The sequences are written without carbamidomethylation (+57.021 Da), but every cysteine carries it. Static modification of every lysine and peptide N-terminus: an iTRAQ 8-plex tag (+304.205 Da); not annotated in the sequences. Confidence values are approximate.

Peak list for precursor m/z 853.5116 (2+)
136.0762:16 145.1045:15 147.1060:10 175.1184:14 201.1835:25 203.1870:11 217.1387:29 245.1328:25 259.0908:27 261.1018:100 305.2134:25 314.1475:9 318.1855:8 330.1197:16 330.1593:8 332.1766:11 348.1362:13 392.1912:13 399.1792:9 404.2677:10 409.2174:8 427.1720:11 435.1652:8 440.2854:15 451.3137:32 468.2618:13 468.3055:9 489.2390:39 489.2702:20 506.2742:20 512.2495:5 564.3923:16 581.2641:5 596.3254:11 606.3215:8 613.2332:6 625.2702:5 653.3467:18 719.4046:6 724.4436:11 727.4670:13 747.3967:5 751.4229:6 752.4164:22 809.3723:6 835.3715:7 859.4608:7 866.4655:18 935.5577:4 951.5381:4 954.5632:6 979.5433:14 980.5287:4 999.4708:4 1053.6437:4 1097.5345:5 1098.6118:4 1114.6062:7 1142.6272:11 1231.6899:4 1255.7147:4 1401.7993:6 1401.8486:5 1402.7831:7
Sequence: YQGVNLYIK, 0.99
PTMs: only the fixed ones
Bond coverage: 7 of 8
Labelled peaks: {"451.3137": "y(1)", "752.4164": "b(4)", "866.4655": "b(5)", "653.3467": "b(3)", "564.3923": "y(2)", "136.0762": "Y immonium", "440.2854": "a(1)", "979.5433": "b(6)", "727.4670": "y(3)", "1142.6272": "b(7)", "596.3254": "b(2)", "1114.6062": "a(7)", "1053.6437": "y(6)", "1255.7147": "b(8)"}

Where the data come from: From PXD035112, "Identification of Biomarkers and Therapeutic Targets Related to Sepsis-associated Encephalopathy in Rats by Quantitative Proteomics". The analysed material came from Rattus norvegicus. Sample conditions: strain: Sprague-Dawley; material: whole brain tissue; time: 24 h after surgery; mixed groups: cecal ligation and puncture sepsis and sham surgery. Digest: trypsin. MS instrument: TripleTOF 5600.